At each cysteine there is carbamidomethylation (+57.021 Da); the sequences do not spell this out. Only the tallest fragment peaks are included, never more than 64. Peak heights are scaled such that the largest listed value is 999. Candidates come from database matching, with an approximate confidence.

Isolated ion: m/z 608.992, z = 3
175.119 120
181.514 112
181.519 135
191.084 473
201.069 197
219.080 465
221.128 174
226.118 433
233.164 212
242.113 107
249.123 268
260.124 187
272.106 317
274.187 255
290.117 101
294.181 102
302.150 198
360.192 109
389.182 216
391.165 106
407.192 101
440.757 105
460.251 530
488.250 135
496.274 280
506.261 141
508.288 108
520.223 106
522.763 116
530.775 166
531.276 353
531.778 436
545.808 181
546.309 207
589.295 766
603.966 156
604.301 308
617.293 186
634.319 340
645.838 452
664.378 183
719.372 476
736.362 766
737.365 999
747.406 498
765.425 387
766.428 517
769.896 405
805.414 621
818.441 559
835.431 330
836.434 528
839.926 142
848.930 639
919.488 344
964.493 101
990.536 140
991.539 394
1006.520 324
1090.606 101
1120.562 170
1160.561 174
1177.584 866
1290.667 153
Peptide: VSLHAGVTPQVFEGEVR (confidence 99%)
PTMs: none; Explained intensity: 19%; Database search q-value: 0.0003
Labelled peaks:
175.119: y1
274.187: y2
460.251: y4
589.295: y5
736.362: y6
835.431: y7
530.775: y9^2
508.288: b5
664.378: b7
765.425: b8
990.536: b10

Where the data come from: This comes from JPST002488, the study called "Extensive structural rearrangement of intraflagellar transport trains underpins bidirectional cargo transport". Organism: Chlamydomonas reinhardtii. Protease for the digest: trypsin. Data were collected on Orbitrap Eclipse.